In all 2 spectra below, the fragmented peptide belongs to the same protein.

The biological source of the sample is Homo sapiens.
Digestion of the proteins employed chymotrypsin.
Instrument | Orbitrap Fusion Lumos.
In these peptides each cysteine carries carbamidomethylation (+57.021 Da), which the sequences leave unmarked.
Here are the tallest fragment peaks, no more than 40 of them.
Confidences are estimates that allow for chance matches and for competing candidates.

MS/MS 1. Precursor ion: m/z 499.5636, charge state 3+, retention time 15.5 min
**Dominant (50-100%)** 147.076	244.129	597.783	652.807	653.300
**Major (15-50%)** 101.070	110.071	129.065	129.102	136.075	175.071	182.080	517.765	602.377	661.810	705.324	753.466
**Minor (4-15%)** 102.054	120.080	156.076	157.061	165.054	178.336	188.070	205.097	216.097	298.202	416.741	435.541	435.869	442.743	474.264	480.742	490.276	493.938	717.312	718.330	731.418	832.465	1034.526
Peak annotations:
101.070 → imm Q
102.054 → imm E
147.076 → a2
157.061 → b2-H2O
175.071 → b2
205.097 → y1
216.097 → SQ internal
416.741 → y6++
517.765 → y8++
597.783 → y9++
602.377 → y4
652.807 → y10-H2O++
653.300 → y10-NH3++
661.810 → y10++
705.324 → y11++
731.418 → y5
832.465 → y6
1034.526 → y8
Sequence: SSQCSN(deam)TEKRLW [0.98]

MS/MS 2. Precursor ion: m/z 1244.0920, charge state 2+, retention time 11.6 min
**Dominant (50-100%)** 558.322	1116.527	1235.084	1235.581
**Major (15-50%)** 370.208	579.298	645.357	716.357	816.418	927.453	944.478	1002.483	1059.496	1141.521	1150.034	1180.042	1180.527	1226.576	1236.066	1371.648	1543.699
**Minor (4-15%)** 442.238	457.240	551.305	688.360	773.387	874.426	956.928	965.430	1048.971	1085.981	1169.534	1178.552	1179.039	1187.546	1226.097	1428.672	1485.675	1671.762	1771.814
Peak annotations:
370.208 → PSGK internal
442.238 → b5
551.305 → a6
558.322 → y6
579.298 → b6
645.357 → y7
688.360 → a7
716.357 → b7
773.387 → b8
816.418 → y9
874.426 → b9
927.453 → y10-NH3
944.478 → y10
965.430 → b19++
1002.483 → b10
1059.496 → y11
1085.981 → b22++
1116.527 → b11
1141.521 → b23-NH3++
1150.034 → b23++
1178.552 → b24++
1180.042 → y24++
1235.084 → p-H2O++
1235.581 → p-NH3++
1371.648 → y14
1428.672 → b14
1485.675 → y15
1543.699 → b15
1671.762 → b16
1771.814 → y18
Sequence: KGGQAHHGTQNPSQDQGNSPSGKGL [0.99]

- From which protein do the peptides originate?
  Semenogelin-2 (SEMG2, Q02383).

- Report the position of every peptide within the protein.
  KGGQAHHGTQNPSQDQGNSPSGKGL (131-155), SSQCSNTEKRLW (156-167).

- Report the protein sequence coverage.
  That is 37 of 582 residues, so 6%.